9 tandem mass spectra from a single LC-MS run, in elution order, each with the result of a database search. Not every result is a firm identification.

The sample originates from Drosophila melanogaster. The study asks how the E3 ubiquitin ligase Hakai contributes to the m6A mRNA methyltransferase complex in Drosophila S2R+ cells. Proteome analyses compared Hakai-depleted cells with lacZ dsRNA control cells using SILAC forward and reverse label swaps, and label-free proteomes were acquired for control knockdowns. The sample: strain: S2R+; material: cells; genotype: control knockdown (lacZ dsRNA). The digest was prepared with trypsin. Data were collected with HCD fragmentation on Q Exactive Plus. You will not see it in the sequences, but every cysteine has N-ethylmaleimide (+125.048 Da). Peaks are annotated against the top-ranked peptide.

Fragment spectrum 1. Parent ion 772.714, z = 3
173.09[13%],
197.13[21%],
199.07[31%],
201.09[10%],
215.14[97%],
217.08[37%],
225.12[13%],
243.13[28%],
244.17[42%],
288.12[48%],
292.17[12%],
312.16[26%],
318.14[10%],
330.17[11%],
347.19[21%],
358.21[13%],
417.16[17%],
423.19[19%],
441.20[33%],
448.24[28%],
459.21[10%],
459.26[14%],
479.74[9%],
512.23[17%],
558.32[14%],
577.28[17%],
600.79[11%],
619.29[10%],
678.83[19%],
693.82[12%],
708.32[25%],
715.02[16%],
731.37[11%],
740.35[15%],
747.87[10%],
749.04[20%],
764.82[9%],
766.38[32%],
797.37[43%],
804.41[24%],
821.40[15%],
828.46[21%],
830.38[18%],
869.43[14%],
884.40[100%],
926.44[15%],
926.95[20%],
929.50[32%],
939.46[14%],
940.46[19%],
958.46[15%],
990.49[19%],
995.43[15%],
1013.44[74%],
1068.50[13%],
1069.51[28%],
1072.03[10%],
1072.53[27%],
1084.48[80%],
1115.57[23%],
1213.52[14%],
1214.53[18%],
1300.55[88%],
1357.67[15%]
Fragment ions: 244.17: y2 +PK | 358.21: y3 +N | 459.26: y4 +T | 558.32: y5 +V | 828.46: y8 +GNV | 929.50: y9 +T | 1115.57: y11 +GE | 1357.67: y14 +GGQ | 747.87: y15++ +H | 804.41: y16++ +I | 926.44: y18++ +ED | 990.49: y19++ +K | 1072.03: y20++ +Y | 715.02: y20+++ | 173.09: b2 +AT | 708.32: b6 | 821.40: b7 +I | 958.46: b8 +H | 479.74: b8++ | 600.79: b11++ +GGQ | 693.82: b13++ +GE | 318.14: b3-H2O | 766.38: precursor-H2O+++ | 288.12: GET internal | 926.95: y18++ isotope | 1072.53: y20++ isotope
Candidates:
1. ATYKEDIHGGQGETGNVVTNPK at M+1 - 0.99
Chemical formula: C98H155N29O36

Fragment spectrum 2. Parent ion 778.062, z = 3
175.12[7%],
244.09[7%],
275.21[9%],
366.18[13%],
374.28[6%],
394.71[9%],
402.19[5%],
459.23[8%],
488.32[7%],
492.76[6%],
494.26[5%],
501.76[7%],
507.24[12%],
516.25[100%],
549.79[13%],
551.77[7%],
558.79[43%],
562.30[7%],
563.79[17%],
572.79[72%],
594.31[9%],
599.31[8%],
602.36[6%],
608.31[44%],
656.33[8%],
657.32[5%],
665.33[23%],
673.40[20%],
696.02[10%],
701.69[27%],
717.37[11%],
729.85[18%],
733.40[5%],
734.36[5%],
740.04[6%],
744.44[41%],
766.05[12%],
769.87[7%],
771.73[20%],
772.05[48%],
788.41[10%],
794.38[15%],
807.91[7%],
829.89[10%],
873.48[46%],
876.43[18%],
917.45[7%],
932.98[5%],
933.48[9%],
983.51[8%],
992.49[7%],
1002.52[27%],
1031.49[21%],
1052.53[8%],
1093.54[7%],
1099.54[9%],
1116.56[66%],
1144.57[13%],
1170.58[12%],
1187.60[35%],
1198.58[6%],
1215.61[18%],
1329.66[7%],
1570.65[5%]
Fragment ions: 275.21: y2 +KK | 374.28: y3 +V | 488.32: y4 +N | 602.36: y5 +N | 673.40: y6 +A | 744.44: y7 +A | 873.48: y8 +E | 1002.52: y9 +E | 501.76: y9++ | 1116.56: y10 +N | 558.79: y10++ | 1187.60: y11 +A | 594.31: y11++ | 807.91: y15++ | 876.43: y16++ +H | 932.98: y17++ +L | 983.51: y18++ +T | 701.69: y19+++ +H | 740.04: y20+++ +D | 366.18: b3 +IDH | 717.37: b6 +TLH | 788.41: b7 +A | 394.71: b7++ | 917.45: b8 +E | 459.23: b8++ | 1031.49: b9 +N | 516.25: b9++ | 1144.57: b10 +L | 572.79: b10++ | 1215.61: b11 +A | 608.31: b11++ | 1329.66: b12 +N | 665.33: b12++ | 729.85: b13++ +E | 794.38: b14++ +E | 829.89: b15++ +A | 492.76: y9-H2O++ | 1099.54: y10-NH3 | 1170.58: y11-NH3 | 562.30: b5-H2O | 507.24: b9-H2O++ | 563.79: b10-H2O++ | 1198.58: b11-NH3 | 599.31: b11-H2O++ | 656.33: b12-H2O++ | 771.73: precursor-H2O+++ | 772.05: precursor-NH3+++ | 244.09: EN internal | 933.48: y17++ isotope
Candidates:
1. IDHTLHAENLANEEAANNVKK at M+1 - 0.99
Chemical formula: C98H159N31O35

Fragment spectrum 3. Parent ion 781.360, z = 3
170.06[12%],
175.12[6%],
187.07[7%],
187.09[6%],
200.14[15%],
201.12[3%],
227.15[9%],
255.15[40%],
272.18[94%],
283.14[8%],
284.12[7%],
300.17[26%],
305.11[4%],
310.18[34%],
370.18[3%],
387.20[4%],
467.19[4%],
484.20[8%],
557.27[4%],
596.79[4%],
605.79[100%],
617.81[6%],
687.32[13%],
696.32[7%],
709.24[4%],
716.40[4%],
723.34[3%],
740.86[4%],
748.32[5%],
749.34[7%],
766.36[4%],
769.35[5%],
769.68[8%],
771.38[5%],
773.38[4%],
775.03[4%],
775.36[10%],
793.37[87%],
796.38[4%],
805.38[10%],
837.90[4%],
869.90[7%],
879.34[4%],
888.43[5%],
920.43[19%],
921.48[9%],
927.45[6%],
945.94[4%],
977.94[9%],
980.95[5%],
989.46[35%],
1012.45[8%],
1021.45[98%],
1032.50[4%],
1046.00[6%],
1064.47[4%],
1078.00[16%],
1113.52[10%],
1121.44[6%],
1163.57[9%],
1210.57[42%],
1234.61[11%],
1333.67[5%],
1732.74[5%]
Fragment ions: 310.18: y2 +YK | 696.32: y6 | 793.37: y7 +P | 1163.57: y10 +NQK | 1234.61: y11 +A | 617.81: y11++ | 1333.67: y12 +V | 740.86: y13++ +M(ox) | 805.38: y14++ +E | 869.90: y15++ +E | 920.43: y16++ +T | 977.94: y17++ +D | 1021.45: y18++ +S | 1078.00: y19++ +L | 300.17: b2 +WL | 387.20: b3 +S | 1032.50: y9-NH3 | 773.38: y14-CH4SO++ | 796.38: y14-H2O++ | 837.90: y15-CH4SO++ | 888.43: y16-CH4SO++ | 945.94: y17-CH4SO++ | 989.46: y18-CH4SO++ | 1012.45: y18-H2O++ | 1046.00: y19-CH4SO++ | 272.18: a2 | 775.03: precursor-H2O+++ | 775.36: precursor-NH3+++ | 201.12: LS internal | 484.20: PPSSD internal
Candidates:
1. WLSDTEEM(ox)VANQKPPSSDYK at M+1 - 0.99
Chemical formula: C101H153N25O37S

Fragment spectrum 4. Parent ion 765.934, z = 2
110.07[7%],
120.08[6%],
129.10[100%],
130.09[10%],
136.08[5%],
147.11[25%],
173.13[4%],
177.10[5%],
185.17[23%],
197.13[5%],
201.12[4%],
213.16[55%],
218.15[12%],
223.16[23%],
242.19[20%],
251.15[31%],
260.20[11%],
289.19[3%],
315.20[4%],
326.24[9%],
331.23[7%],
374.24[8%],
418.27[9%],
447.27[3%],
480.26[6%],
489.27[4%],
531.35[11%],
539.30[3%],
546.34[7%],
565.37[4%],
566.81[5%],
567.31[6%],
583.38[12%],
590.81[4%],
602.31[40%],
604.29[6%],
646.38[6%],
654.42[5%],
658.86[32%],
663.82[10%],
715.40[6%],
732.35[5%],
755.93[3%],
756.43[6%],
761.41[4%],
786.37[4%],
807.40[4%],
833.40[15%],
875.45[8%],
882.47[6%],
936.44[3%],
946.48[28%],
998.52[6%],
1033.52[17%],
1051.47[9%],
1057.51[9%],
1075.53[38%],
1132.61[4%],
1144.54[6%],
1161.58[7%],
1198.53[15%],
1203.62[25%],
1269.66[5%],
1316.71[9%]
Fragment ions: 147.11: y1 +K | 260.20: y2 +L | 331.23: y3 +A | 418.27: y4 +S | 531.35: y5 +L | 646.38: y6 +D | 761.41: y7 +D | 875.45: y8 +N | 946.48: y9 +A | 1075.53: y10 +E | 1203.62: y11 +K | 602.31: y11++ | 1316.71: y12 +I | 658.86: y12++ | 715.40: y13++ +L | 213.16: b2 +VL | 326.24: b3 +I | 583.38: b5 +KE | 654.42: b6 +A | 998.52: b9 +NDD | 1269.66: b12 +LSA | 129.10: y1-H2O | 130.09: y1-NH3 | 242.19: y2-H2O | 1057.51: y10-H2O | 565.37: b5-H2O | 590.81: b11-H2O++ | 185.17: a2 | 755.93: precursor-H2O++ | 756.43: precursor-NH3++ | 173.13: LS-CO internal | 201.12: LS internal
Candidates:
1. VLIKEANDDLSALK at M+2 - 0.99
Chemical formula: C67H117N17O23

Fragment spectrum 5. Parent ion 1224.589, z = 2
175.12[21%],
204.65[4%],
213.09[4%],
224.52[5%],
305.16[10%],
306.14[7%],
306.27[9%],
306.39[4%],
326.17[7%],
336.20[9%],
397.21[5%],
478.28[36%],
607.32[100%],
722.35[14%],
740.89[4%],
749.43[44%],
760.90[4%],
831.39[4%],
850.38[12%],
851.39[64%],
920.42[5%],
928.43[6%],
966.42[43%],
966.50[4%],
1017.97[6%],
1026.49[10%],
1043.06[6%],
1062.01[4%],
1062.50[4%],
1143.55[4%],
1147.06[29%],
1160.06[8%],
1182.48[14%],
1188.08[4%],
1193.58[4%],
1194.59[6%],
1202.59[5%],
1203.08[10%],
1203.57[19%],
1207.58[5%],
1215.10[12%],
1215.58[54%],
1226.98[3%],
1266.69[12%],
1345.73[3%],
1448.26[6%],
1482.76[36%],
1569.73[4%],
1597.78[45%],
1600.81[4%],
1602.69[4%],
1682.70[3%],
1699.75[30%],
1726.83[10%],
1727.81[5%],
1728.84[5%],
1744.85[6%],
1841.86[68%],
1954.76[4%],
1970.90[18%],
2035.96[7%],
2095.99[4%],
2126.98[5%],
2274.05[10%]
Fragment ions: 175.12: y1 +R | 478.28: y4 +GVF | 607.32: y5 +E | 722.35: y6 +D | 851.39: y7 +E | 966.42: y8 +D | 1182.48: y10 +TD | 1602.69: y14 | 1699.75: y15 +P | 850.38: y15++ | 928.43: y16++ +R | 1026.49: y18++ +PV | 1062.01: y19++ +A | 1147.06: y21++ +GL | 213.09: b2 +(+26)-EG | 326.17: b3 +L | 397.21: b4 +A | 749.43: b7 +PVR | 1266.69: b12 | 1482.76: b14 +TD | 1597.78: b15 +D | 1726.83: b16 +E | 1841.86: b17 +D | 1970.90: b18 +E | 2126.98: b20 +GV | 2274.05: b21 +F | 305.16: y2-NH3 | 1017.97: y18-NH3++ | 1215.58: precursor-H2O++
Candidates:
1. (+26)-EGLAPVRPPPPETDDEDEGVFR - 0.40

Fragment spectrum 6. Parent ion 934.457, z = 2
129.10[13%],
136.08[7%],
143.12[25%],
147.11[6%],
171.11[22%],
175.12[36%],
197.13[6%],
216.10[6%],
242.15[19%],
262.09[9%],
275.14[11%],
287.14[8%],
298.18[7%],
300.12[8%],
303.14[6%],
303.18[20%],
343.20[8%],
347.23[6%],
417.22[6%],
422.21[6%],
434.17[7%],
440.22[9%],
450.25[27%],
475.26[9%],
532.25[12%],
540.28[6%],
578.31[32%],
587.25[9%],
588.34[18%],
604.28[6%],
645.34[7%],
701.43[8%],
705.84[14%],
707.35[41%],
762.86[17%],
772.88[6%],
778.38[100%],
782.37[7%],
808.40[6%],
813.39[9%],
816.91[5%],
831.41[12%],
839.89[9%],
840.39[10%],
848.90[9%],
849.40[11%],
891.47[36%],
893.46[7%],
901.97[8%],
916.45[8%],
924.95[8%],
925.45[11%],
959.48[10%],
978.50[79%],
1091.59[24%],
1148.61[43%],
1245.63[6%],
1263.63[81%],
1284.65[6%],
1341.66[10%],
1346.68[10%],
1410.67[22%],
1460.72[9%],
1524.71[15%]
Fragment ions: 175.12: y1 +R | 303.18: y2 +Q | 450.25: y3 +F | 578.31: y4 +Q | 707.35: y5 +E | 778.38: y6 +A | 891.47: y7 +I | 978.50: y8 +S | 1091.59: y9 +L | 1148.61: y10 +G | 1263.63: y11 +N(deam) | 1410.67: y12 +M(ox) | 705.84: y12++ | 1524.71: y13 +N | 762.86: y13++ | 813.39: y14++ +T | 848.90: y15++ +A | 171.11: b2 +GI | 242.15: b3 +A | 343.20: b4 +T | 604.28: b6 +NM(ox) | 1245.63: y11-H2O | 1346.68: y12-CH4SO | 1460.72: y13-CH4SO | 816.91: y15-CH4SO++ | 839.89: y15-H2O++ | 840.39: y15-NH3++ | 440.22: b5-NH3 | 540.28: b6-CH4SO | 587.25: b6-NH3 | 143.12: a2 | 924.95: precursor-H2O++ | 925.45: precursor-NH3++ | 216.10: TN internal | 262.09: NM(ox) internal | 287.14: ATN internal | 434.17: ATNM(ox) internal | 849.40: y15++ isotope
Candidates:
1. GIATNM(ox)N(deam)GLSIAEQFQR at M+1 - 0.90
Chemical formula: C78H127N23O28S

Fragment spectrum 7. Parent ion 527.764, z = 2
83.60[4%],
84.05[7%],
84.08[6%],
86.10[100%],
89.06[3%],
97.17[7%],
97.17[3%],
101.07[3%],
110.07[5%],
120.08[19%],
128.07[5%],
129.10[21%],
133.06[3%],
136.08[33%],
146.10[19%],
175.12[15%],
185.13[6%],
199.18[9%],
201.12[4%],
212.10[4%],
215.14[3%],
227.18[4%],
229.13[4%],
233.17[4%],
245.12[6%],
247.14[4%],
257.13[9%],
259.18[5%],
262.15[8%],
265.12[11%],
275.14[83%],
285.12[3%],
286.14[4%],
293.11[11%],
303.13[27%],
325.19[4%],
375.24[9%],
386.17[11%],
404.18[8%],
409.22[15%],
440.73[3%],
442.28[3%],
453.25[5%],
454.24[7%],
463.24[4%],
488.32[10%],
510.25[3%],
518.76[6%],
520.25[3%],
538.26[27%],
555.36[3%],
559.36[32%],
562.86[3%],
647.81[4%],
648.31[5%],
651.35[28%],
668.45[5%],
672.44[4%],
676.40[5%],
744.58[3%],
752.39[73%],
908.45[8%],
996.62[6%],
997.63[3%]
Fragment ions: 175.12: y1 +R | 262.15: y2 +S | 409.22: y3 +F | 538.26: y4 +E | 651.35: y5 +L | 752.39: y6 +T | 303.13: b2 +(+26)-EF | 404.18: b3 +T | 245.12: y2-NH3 | 520.25: y4-H2O | 285.12: b2-H2O | 386.17: b3-H2O | 128.07: a1 | 275.14: a2 | 518.76: precursor-H2O++ | 215.14: TL internal | 84.05: immonium E-H2O | 86.10: immonium L/I | 120.08: immonium F
Candidates:
1. (+26)-EFTLEFSR - 0.60

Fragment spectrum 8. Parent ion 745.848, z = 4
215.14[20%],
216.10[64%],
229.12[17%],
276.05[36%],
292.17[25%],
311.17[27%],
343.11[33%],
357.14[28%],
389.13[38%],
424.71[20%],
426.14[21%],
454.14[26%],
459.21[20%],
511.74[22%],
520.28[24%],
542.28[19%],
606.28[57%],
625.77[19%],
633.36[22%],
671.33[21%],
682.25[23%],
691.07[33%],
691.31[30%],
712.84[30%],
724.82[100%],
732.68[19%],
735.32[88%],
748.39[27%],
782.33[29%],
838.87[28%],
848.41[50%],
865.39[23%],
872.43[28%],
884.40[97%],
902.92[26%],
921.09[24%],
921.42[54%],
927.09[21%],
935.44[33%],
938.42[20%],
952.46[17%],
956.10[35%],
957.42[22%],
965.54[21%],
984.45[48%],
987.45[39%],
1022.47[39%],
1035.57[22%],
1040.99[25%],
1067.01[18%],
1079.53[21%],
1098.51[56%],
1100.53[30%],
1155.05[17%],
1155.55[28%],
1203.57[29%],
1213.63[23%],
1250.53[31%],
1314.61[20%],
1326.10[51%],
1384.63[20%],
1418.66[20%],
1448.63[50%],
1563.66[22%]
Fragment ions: 459.21: y3 +M(ox)HR | 606.28: y4 +F | 735.32: y5 +E | 848.41: y6 +L | 424.71: y6++ | 935.44: y7 +S | 1022.47: y8 +S | 511.74: y8++ | 1250.53: y9 +C | 625.77: y9++ | 1448.63: y11 +PT | 724.82: y11++ | 1563.66: y12 +D | 782.33: y12++ | 838.87: y13++ +I | 902.92: y14++ +K | 984.45: y15++ +Y | 1040.99: y16++ +I | 1098.51: y17++ +D | 732.68: y17+++ | 1155.05: y18++ +I | 865.39: y20+++ +GC | 1326.10: y21++ +G | 884.40: y21+++ | 927.09: y22+++ +Q | 956.10: y23+++ +S | 542.28: y4-CH4SO | 671.33: y5-CH4SO | 1384.63: y11-CH4SO | 311.17: b3-H2O | 216.10: SQ internal | 229.12: ID internal | 292.17: YK internal | 343.11: GGC internal | 520.28: DIYK internal | 1155.55: y18++ isotope
Candidates:
1. ISQGGCIDIYKIDPTCSSLEFM(ox)HR at M+1 - 0.95
Chemical formula: C129H199N33O42S3

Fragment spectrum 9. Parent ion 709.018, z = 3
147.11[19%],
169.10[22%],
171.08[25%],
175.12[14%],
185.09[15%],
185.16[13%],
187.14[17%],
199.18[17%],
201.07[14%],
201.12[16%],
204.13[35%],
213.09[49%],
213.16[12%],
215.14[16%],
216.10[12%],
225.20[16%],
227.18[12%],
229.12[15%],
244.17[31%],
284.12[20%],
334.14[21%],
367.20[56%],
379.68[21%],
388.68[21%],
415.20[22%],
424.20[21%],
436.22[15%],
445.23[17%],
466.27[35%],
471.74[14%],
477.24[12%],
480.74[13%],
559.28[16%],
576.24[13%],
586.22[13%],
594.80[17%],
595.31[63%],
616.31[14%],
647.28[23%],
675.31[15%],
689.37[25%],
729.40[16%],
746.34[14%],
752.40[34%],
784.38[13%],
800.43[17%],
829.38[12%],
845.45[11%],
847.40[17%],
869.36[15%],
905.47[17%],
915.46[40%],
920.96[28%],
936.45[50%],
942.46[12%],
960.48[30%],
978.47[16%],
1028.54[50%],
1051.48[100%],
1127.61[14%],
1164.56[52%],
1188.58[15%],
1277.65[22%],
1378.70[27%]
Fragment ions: 147.11: y1 +K | 204.13: y2 +G | 367.20: y3 +Y | 466.27: y4 +V | 595.31: y5 +E | 936.45: y7 +CI | 1051.48: y8 +D | 1164.56: y9 +L | 1277.65: y10 +L | 1378.70: y11 +T | 920.96: y15++ | 978.47: y16++ +D | 169.10: b2 +AP | 284.12: b3 +D | 647.28: b6 +PEH | 746.34: b7 +V | 847.40: b8 +T | 424.20: b8++ | 960.48: b9 +L | 480.74: b9++ | 1188.58: b11 +LD | 594.80: b11++ | 829.38: b8-H2O | 415.20: b8-H2O++ | 942.46: b9-H2O | 471.74: b9-H2O++ | 185.09: PD-CO internal | 187.14: TL-CO internal | 199.18: LL-CO internal | 201.12: VT internal | 213.09: PD internal | 215.14: TL internal | 227.18: LL internal | 229.12: LD internal | 576.24: PDPEH internal | 586.22: DCIE internal | 675.31: PDPEHV internal
Candidates:
1. APDPEHVTLLDCIEVYGK at M+1 - 0.99
Chemical formula: C95H146N22O31S